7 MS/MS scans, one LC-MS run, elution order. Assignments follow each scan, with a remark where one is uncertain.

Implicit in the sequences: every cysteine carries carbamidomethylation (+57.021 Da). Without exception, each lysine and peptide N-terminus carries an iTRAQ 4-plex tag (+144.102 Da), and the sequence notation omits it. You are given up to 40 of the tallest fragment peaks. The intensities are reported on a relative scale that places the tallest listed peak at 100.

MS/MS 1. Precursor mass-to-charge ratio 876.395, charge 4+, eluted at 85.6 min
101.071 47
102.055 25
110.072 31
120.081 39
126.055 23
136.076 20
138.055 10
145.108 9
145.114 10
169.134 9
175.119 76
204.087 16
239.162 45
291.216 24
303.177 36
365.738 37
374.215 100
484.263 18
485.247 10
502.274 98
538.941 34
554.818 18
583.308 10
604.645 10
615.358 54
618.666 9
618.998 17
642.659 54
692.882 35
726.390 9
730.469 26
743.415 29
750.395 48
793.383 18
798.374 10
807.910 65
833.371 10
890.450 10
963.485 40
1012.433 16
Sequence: TQWKRPSPDDDLT[Phospho]DEDNDDM[Oxidation]QLQAQR via the M+1 peak (prob. 0.85)
Ion assignments: 101.07: immonium Q; 102.06: immonium E; 145.11: cleaved tag; 175.12: y1; 303.18: y2; 374.22: b2; 484.26: y4-H2O; 485.25: y4-NH3; 502.27: y4; 538.94: b11^3; 615.36: y5; 692.88: b9^2; 726.39: y6-NH3; 743.42: y6; 750.40: b10^2; 807.91: b11^2; 890.45: y7; 963.49: b14-H3PO4^2

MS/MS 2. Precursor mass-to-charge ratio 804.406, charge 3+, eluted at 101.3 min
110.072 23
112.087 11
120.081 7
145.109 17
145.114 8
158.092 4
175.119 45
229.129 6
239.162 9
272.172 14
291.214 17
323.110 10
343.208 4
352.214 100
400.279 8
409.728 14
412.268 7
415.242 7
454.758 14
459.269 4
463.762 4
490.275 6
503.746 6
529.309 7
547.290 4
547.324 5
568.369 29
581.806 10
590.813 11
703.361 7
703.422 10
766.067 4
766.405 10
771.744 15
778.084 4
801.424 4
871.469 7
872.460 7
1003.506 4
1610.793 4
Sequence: VRVS[Phospho]PQDANSLMAN[Deamidated]GTLTRR (prob. 0.90)
Ion assignments: 112.09: immonium R-NH3; 145.11: cleaved tag; 158.09: y1-NH3; 175.12: y1; 343.21: y6-H2O^2; 352.21: y6^2; 400.28: b2; 409.73: y7^2; 415.24: y3-NH3; 454.76: b7-H3PO4^2; 490.28: b8-H3PO4^2; 503.75: b7^2; 568.37: b4-H3PO4; 590.81: b10-H3PO4^2; 703.36: y13^2; 703.42: y6; 771.74: precursor-H3PO4^3; 801.42: y7-NH3; 871.47: y8-H2O; 872.46: y8-NH3; 1003.51: y9-NH3

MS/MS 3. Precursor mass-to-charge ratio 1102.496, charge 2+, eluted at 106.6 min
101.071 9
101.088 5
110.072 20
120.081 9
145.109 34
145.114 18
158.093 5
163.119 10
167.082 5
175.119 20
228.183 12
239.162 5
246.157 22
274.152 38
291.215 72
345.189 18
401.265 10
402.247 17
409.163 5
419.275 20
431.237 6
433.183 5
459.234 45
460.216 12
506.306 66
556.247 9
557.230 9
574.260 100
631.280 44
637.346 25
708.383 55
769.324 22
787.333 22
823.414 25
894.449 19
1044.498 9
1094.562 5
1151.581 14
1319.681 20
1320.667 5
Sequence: EANN[Deamidated]GS[Phospho]SPAGSLADAMSQK (prob. 0.85)
Ion assignments: 101.07: immonium Q; 145.11: cleaved tag; 246.16: a1; 274.15: b1; 291.22: y1; 345.19: b2; 401.27: y2-H2O; 402.25: y2-NH3; 419.28: y2; 431.24: a3; 459.23: b3; 506.31: y3; 556.25: b4-H2O; 557.23: b4-NH3; 574.26: b4; 631.28: b5; 637.35: y4; 708.38: y5; 787.33: b7-H3PO4; 823.41: y6; 894.45: y7; 1094.56: y9; 1151.58: y10; 1319.68: y12

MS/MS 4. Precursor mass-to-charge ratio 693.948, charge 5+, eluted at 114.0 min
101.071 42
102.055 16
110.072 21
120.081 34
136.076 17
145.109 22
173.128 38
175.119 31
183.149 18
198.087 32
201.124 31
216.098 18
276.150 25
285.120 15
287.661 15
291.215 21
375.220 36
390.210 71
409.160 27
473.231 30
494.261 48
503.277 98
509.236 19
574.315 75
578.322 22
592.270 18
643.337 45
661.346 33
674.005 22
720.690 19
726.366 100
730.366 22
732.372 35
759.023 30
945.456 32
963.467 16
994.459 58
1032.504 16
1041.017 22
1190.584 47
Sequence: MVQASSQSLLPPAQDRPRS[Phospho]PVPSAFSDQSR via the M+2 peak (prob. 0.70); or MVQASS[Phospho]QSLLPPAQDRPRSPVPSAFSDQSR via the M+2 peak (prob. 0.05); or MVQASSQS[Phospho]LLPPAQDRPRSPVPSAFSDQSR via the M+2 peak (prob. 0.05)
Ion assignments (first sequence): 101.07: immonium Q; 120.08: immonium F; 145.11: cleaved tag; 173.13: int. SL-CO; 175.12: y1; 198.09: int. SQ-H2O; 201.12: int. SL; 216.10: int. SQ; 276.15: b1; 375.22: b2; 390.21: y3; 503.28: b3; 509.24: int. PPAQD; 574.32: b4; 592.27: y5; 643.34: b5-H2O; 661.35: b5; 730.37: b6-H2O; 759.02: y20^3; 945.46: b8-H2O; 963.47: b8; 994.46: y9; 1190.58: y11

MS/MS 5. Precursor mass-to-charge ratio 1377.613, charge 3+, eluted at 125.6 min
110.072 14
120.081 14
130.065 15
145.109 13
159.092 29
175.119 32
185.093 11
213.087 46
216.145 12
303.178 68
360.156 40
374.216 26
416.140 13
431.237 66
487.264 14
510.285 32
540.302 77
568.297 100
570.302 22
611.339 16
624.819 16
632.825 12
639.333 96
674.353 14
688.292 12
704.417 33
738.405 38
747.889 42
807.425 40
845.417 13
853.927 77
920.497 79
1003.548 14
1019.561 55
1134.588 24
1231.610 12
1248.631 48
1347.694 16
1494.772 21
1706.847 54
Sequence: ASAGHAVS[Phospho]ITQDDGGADDWETDPDFVNDVSEKEQR via the M+1 peak (prob. 0.70); or ASAGHAVSIT[Phospho]QDDGGADDWETDPDFVNDVSEKEQR via the M+1 peak (prob. 0.25)
Ion assignments (first sequence): 110.07: immonium H; 120.08: immonium F; 145.11: cleaved tag; 159.09: immonium W; 175.12: y1; 185.09: int. DP-CO; 213.09: int. DP; 216.15: b1; 303.18: b2; 360.16: int. PDF; 374.22: b3; 416.14: int. QDDG; 431.24: b4; 510.29: y7^2; 540.30: a5; 568.30: b5; 611.34: a6; 624.82: y9^2; 632.83: b12-H3PO4^2; 639.33: b6; 674.35: y10^2; 688.29: int. PDFVND; 704.42: y4; 738.41: b7; 747.89: y11^2; 807.43: b8-H3PO4; 845.42: y13-NH3^2; 853.93: y13^2; 920.50: y6; 1019.56: y7; 1134.59: y8; 1231.61: y9-NH3; 1248.63: y9; 1347.69: y10; 1494.77: y11; 1706.85: y13

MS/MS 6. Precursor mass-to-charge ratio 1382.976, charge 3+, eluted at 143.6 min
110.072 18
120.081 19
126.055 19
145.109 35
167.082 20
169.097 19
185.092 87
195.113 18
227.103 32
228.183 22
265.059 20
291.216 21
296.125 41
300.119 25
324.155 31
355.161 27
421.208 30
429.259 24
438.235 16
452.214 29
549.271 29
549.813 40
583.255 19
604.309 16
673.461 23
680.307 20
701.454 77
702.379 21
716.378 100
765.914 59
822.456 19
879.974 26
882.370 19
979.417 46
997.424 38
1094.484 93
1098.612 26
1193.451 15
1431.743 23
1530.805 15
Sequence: VGGAKPAGGDFGEVLNSTANATSTMTTEPPPEQMTES[Phospho]P via the M+2 peak (prob. 0.40); or VGGAKPAGGDFGEVLN[Deamidated]STANATSTMTTEPPPEQMTES[Phospho]P via the M+1 peak (prob. 0.10)
Ion assignments (first sequence): 120.08: immonium F; 145.11: cleaved tag; 169.10: int. PA; 185.09: y2-H3PO4; 195.11: int. PP; 227.10: int. EP; 265.06: y2-H2O; 324.16: int. EPP; 355.16: int. PEQ; 421.21: int. EPPP; 429.26: b4; 452.21: int. PPEQ; 549.27: int. PPPEQ; 549.81: b10^2; 583.26: int. PPEQM; 673.46: a5; 680.31: int. PPPEQM; 701.45: b5; 716.38: b13^2; 765.91: b14^2; 822.46: b15^2; 997.42: y9-H3PO4; 1094.48: y10-H3PO4; 1098.61: b10; 1431.74: b13; 1530.81: b14

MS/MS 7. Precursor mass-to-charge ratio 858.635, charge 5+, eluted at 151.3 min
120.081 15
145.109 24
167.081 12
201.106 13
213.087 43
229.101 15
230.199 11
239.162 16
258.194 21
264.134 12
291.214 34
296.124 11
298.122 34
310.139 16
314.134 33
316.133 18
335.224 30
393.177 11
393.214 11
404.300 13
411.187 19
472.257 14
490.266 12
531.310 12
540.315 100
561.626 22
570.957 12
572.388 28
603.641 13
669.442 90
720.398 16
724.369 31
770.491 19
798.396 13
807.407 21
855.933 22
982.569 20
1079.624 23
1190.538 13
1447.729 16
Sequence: IPQEPRPSPEGDPS[Phospho]PPPPPTPMSALVPDTPPDTPPALK via the M+1 peak (prob. 0.85)
Ion assignments: 145.11: cleaved tag; 201.11: int. PM-CO; 213.09: int. DP; 229.10: int. PM; 230.20: a1; 258.19: b1; 291.21: y1; 296.12: int. SPE-H2O; 298.12: int. PMS-H2O; 310.14: int. PPD; 314.13: int. SPE; 316.13: int. PMS; 335.22: y5^2; 393.21: int. PPPT; 404.30: y2; 411.19: int. PSPE; 490.27: int. PPPPT; 531.31: y9-H2O^2; 540.32: y9^2; 572.39: y4; 669.44: y5; 724.37: b12^2; 770.49: y6; 807.41: b14-H3PO4^2; 855.93: b15-H3PO4^2; 982.57: y8; 1079.62: y9; 1447.73: b12

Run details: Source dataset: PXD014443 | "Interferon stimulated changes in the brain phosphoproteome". The sample comes from Mus musculus. Sample details: material: primary astrocytes; extract: singly phosphorylated peptides; fraction: 2. The protease here was trypsin. Data were collected on Q Exactive.